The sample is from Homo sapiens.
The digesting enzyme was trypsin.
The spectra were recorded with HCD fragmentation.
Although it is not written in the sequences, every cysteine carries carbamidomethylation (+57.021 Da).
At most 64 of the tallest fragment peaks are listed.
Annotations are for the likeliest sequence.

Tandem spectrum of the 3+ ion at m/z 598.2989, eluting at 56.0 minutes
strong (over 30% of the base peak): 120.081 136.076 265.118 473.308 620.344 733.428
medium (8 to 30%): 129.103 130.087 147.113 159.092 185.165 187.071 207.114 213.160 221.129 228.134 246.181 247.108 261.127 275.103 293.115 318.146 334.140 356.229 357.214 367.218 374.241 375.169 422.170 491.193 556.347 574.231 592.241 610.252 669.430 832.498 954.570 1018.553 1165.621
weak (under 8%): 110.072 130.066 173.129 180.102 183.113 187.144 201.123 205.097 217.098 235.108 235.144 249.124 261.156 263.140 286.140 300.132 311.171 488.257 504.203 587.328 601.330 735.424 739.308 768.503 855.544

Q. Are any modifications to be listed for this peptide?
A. Yes. Reportable: oxidation on M11.

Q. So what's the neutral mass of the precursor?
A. From (m/z − 1.00728) × 3 we get 1791.875 Da.

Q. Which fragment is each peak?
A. 147.11 -> y(1) +K; 246.18 -> y(2) +V; 374.24 -> y(3) +Q; 473.31 -> y(4) +V; 620.34 -> y(5) +M(+15.99); 733.43 -> y(6) +L; 367.22 -> y(6)^2; 832.50 -> y(7) +V; 1018.55 -> y(9) +GE; 1165.62 -> y(10) +F; 293.12 -> b(2) +EY; 129.10 -> y(1)-H2O; 130.09 -> y(1)-NH3; 356.23 -> y(3)-H2O; 357.21 -> y(3)-NH3; 556.35 -> y(5)-CH4SO; 669.43 -> y(6)-CH4SO; 768.50 -> y(7)-CH4SO; 275.10 -> b(2)-H2O; 422.17 -> b(3)-H2O; 610.25 -> b(5)-H2O; 265.12 -> a(2); 185.17 -> int VL-CO; 187.07 -> int GE; 205.10 -> int FG; 207.11 -> int FS-CO; 213.16 -> int VL; 217.10 -> int FS-H2O; 221.13 -> int TF-CO; 228.13 -> int VQ; 235.11 -> int FS; 249.12 -> int TF; 261.13 -> int LM(+15.99); 286.14 -> int GEV; 334.14 -> int FGE; 375.17 -> int M(+15.99)VQ; 488.26 -> int LM(+15.99)VQ; 120.08 -> immonium F; 136.08 -> immonium Y

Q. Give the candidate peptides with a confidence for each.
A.
* EYFSTFGEVLM(+15.99)VQVK - 99%

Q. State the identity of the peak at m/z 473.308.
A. The annotation at m/z 473.308 is y(4), which stands for the last 4 residues (VQVK), charge 1+.

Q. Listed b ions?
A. b2.

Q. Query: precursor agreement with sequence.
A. With a calculated m/z of 598.2991, the error comes to -0.3 ppm.